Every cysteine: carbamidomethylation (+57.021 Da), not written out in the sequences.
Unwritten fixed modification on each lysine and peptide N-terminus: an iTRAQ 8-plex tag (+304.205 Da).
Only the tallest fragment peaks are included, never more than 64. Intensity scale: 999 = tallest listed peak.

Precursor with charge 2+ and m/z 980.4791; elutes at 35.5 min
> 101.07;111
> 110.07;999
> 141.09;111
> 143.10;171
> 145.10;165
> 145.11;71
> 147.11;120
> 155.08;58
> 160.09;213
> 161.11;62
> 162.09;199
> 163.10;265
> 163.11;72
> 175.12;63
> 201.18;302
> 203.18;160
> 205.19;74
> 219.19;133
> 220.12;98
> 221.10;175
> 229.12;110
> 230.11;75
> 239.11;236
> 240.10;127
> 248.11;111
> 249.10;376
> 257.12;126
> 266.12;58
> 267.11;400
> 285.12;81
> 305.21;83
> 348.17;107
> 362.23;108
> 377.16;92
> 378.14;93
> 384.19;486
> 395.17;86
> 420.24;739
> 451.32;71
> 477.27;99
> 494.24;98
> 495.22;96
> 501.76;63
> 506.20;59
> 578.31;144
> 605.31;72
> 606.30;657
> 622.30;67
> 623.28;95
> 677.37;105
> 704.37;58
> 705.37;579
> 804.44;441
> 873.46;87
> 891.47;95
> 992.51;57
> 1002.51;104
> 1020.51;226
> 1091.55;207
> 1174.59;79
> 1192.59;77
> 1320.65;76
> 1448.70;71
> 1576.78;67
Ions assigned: 384.19 is y3 +HEV, 420.24 is b1 +D, 477.27 is b2 +G, 606.30 is b3 +E, 705.37 is b4 +V, 804.44 is b5 +V, 891.47 is b6 +S, 1020.51 is b7 +E, 1091.55 is b8 +A, 1192.59 is b9 +T, 1320.65 is b10 +Q, 1448.70 is b11 +Q, 1576.78 is b12 +Q, 229.12 is y2-H2O, 494.24 is y4-H2O, 495.22 is y4-NH3, 622.30 is y5-H2O, 623.28 is y5-NH3, 873.46 is b6-H2O, 1002.51 is b7-H2O, 1174.59 is b9-H2O, 578.31 is a3, 992.51 is a7, 230.11 is internal TQ, 239.11 is internal HE-CO, 249.10 is internal HE-H2O, 257.12 is internal QQ, 266.12 is internal QH, 267.11 is internal HE, 377.16 is internal QHE-H2O, 395.17 is internal QHE, 101.07 is immonium Q, 110.07 is immonium H, 305.21 is whole tag
Candidates:
#1 DGEVVSEATQQQHEV	high
Mass error: -2.6 ppm
Matched intensity: 67%
Backbone bonds with an ion: 12 of 14
From protein: Desmin (DES, P17661)
Residues: 455-469
Precursor neutral mass: 1958.944 Da
Cleavage: one end was not made by the enzyme

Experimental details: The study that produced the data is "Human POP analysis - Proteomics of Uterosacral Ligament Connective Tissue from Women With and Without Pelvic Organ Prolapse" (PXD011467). The sample was prepared from Homo sapiens. Experimental condition: material: uterosacral ligament connective tissue. Protease used: trypsin. Spectrometer: Q Exactive.